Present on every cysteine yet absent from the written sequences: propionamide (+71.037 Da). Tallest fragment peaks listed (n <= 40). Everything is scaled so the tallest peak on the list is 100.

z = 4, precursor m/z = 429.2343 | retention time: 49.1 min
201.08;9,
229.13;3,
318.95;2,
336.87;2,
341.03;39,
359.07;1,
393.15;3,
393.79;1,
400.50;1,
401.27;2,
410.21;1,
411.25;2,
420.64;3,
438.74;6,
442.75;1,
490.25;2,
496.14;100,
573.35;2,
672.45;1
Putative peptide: DIGDSKDVVIVAAHFK
Estimated confidence: fairly high
PTMs: none; Elemental formula: C77H124N20O24; Precursor error: -1.0 ppm; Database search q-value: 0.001; Neutral mass: 1712.908 Da
Explained peaks:
| m/z | ion |
|---|---|
| 496.14 | y14(3+) |
| 201.08 | a2 or b4(2+) |
| 438.74 | y12(3+) |
| 229.13 | b2 |
| 393.15 | y7(2+) |

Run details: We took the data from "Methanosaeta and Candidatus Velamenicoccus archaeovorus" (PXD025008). Sample details: run type: fraction series; organism: Methanosaeta and Candidatus Velamenicoccus archaeovorus (enrichment culture); material: cells; medium: methanogenic medium with limonene as carbon source; extract: 10 000 S pellet (10kS cells); fraction: gel slice 02. enzyme=trypsin. Tandem mass spectra were obtained on LTQ Orbitrap Velos by means of CID fragmentation. MS2 resolution: low (0.5 m/z tolerance).